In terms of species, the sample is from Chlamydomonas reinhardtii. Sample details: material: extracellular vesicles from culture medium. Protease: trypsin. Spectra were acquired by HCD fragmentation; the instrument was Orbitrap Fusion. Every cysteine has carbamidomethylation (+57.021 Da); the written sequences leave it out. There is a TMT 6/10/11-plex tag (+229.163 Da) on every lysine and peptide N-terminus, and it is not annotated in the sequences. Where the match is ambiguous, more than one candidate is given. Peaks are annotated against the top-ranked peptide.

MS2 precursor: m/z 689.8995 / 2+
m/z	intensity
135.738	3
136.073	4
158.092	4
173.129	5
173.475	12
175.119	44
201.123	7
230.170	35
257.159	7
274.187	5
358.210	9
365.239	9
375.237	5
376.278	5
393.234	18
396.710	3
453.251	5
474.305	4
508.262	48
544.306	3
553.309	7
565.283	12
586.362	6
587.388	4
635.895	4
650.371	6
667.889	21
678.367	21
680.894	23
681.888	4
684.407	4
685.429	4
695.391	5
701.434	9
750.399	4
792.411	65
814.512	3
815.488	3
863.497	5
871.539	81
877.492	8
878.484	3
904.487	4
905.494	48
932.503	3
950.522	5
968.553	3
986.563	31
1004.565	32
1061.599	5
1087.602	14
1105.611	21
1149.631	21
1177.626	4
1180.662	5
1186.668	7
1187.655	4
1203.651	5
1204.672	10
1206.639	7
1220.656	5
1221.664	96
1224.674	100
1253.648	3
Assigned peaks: 175.119 y_1 +R; 274.187 y_2 +V; 375.237 y_3 +T; 474.305 y_4 +V; 587.388 y_5 +L; 701.434 y_6 +N; 814.512 y_7 +I; 871.539 y_8 +G; 986.563 y_9 +D; 393.234 b_1 +Y; 508.262 b_2 +D; 565.283 b_3 +G; 678.367 b_4 +I; 792.411 b_5 +N; 905.494 b_6 +L; 1004.565 b_7 +V; 1105.611 b_8 +T; 1204.672 b_9 +V; 158.092 y_1-NH3; 257.159 y_2-NH3; 358.210 y_3-NH3; 684.407 y_6-NH3; 968.553 y_9-H2O; 1087.602 b_8-H2O; 1186.668 b_9-H2O; 1187.655 b_9-NH3; 365.239 a_1; 650.371 a_4; 680.894 p-H2O++; 173.129 int VT-CO; 201.123 int VT; 230.170 whole tag
Match: YDGINLVTVR 99%
Monoisotopic mass: 1377.7819 Da; Precursor error: +1.8 ppm; Backbone bonds with an ion: 9 of 9; Protein: Isopropylmalate dehydrogenase-like domain-containing protein (CHLRE_02g143250v5, A0A2K3E3Z0); Protein's organism: Chlamydomonas reinhardtii; Measured neutral mass: 1377.784 Da